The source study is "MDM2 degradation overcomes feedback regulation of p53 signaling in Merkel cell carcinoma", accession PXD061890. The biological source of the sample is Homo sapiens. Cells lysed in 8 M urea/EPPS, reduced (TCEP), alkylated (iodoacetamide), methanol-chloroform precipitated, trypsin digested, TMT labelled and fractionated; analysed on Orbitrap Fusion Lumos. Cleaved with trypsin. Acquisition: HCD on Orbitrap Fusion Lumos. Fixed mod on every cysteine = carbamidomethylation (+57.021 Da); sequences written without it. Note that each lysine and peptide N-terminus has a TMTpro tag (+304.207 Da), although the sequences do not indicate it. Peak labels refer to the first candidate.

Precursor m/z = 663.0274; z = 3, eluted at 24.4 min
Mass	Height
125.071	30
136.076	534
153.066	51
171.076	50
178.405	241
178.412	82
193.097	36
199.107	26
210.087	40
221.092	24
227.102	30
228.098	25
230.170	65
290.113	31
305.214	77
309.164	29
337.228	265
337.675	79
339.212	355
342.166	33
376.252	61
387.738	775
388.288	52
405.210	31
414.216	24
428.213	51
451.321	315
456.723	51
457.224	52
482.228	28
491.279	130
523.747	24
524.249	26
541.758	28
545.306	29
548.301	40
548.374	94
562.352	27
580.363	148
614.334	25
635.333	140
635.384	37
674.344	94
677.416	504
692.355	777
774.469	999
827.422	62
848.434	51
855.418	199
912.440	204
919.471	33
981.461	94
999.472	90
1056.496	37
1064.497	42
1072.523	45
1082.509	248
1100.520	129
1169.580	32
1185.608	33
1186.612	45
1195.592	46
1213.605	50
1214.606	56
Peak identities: [(451.321, "y1"), (580.363, "y2"), (677.416, "y3"), (339.212, "y3++"), (774.469, "y4"), (387.738, "y4++"), (376.252, "b1"), (491.279, "b2"), (548.301, "b3"), (635.333, "b4"), (692.355, "b5"), (855.418, "b6"), (912.440, "b7"), (999.472, "b8"), (1100.520, "b9"), (1213.605, "b10"), (562.352, "y2-H2O"), (674.344, "b5-H2O"), (981.461, "b8-H2O"), (1082.509, "b9-H2O"), (1195.592, "b10-H2O"), (827.422, "a6"), (1072.523, "a9"), (1185.608, "a10"), (193.097, "internal-GY-CO"), (199.107, "internal-PE-CO"), (221.092, "internal-GY"), (227.102, "internal-PE"), (136.076, "imm. Y"), (305.214, "cleaved tag"), (1186.612, "a10 13C"), (1214.606, "b10 13C")]
Candidate peptides: {"ADGSGYGSTLPPEK": "99%"}
Modifications: only the fixed ones
Formula: C75[13C]14H141N17[15N]4O29
Monoisotopic mass: 1986.0555 Da
Cleavages seen: 13 of 13
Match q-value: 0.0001
From protein: Afadin (AFDN, P55196)
Location: 370-383
Species: Homo sapiens
Precursor neutral mass: 1986.060 Da
Residues the ladder does not order: none